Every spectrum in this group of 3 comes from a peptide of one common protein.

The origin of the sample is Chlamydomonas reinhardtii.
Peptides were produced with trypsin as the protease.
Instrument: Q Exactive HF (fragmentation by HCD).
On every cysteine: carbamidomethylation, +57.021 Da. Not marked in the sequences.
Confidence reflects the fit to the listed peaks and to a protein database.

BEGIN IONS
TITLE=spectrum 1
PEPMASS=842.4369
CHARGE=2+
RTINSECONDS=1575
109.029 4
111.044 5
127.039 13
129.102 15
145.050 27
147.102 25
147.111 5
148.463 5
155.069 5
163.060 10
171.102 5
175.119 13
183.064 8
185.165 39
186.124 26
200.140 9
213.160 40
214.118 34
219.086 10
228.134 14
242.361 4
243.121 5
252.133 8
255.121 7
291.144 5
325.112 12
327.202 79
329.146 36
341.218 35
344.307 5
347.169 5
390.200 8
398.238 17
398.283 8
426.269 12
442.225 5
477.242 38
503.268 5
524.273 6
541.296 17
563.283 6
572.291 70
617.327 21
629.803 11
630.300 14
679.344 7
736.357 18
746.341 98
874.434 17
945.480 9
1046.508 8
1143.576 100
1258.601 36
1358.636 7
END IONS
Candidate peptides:
  VINVDPTAKPGDNSTR, high
Peak assignments: y11 1143.576; y7 746.341; b3 327.202; y11 2+ 572.291; b2 213.160; a2 185.165; y4 477.242; y12 1258.601; int NVD 329.146; int NV 214.118; int NV-CO 186.124; y14 2+ 736.357; int PTAK 398.238; b5 541.296; y8 874.434; int IN 228.134; y12 2+ 13C 630.300; y1 175.119; b4 426.269; y12 2+ 629.803; int AK 200.140; y9 945.480; y10 1046.508; y13 2+ 679.344; b5-NH3 524.273; y11-H2O 2+ 563.283

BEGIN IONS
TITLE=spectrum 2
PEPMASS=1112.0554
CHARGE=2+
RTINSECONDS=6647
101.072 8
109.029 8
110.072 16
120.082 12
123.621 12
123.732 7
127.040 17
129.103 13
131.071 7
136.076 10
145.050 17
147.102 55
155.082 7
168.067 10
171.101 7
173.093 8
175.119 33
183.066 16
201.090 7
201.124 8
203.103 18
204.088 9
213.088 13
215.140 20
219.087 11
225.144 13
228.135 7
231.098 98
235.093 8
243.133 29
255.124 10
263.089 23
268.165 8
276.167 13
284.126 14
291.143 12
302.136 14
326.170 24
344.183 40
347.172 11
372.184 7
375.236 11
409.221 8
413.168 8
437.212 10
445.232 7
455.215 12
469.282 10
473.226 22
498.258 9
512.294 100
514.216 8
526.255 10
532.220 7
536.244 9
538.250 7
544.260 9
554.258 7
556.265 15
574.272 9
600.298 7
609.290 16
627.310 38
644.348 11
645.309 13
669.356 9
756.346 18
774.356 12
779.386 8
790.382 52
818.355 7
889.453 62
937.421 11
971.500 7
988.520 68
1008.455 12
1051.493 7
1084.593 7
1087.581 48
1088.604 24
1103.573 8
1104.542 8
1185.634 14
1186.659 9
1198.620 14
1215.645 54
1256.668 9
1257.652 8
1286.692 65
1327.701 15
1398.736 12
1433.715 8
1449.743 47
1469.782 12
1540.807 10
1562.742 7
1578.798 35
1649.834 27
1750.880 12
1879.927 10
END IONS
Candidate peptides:
  TELETAEYAQVVVYDHVTR, high
Peak assignments: y4 512.294; b2 231.098; y8 988.520; y11 1286.692; y7 889.453; y10 1215.645; y6 790.382; y9 1087.581; y12 1449.743; b3 344.183; y13 1578.798; y1 175.119; int EL 243.133; y14 1649.834; b3-H2O 326.170; b4 473.226; int EL-CO 215.140; a2 203.103; b7-H2O 756.346; Imm-H 110.072; b5-H2O 556.265; y10-NH3 1198.620; int ETA-H2O 284.126; int ETA 302.136; y2 276.167; b2-H2O 213.088; b6 645.309; b7 774.356; y15 1750.880; b9 1008.455; b4-H2O 455.215; y3 375.236; b8 937.421; Imm-Y 136.076; y16 1879.927; b5 574.272; Imm-Q 101.072; b13 1433.715; int VT 201.124; int TA 173.093; y8-NH3 971.500; a4 445.232; int QV 228.135; int TA-H2O 155.082

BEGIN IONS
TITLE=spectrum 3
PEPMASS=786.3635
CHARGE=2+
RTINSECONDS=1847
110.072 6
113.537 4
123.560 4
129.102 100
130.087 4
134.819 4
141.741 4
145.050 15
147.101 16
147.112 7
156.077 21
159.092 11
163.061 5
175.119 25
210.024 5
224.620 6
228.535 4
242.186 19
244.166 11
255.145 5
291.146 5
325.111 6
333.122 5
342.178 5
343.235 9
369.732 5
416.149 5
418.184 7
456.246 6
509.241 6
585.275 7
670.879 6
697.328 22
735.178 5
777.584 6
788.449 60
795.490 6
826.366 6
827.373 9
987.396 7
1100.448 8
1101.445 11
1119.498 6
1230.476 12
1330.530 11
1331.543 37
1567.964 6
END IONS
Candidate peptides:
  LKTENCEPYFDR, high
Peak assignments: y1 175.119; y5 697.328; b2 242.186; y10 1330.530; b3 343.235; y8 1100.448; y6 826.366

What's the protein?
Cilia- and flagella-associated protein 299 (CHLRE_11g482200v5, A0A2K3D8T3).

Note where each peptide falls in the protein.
LKTENCEPYFDR (140-151), VINVDPTAKPGDNSTR (200-215), TELETAEYAQVVVYDHVTR (216-234).

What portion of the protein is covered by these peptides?
The peptides cover 47 of the 237 residues, i.e. 20%.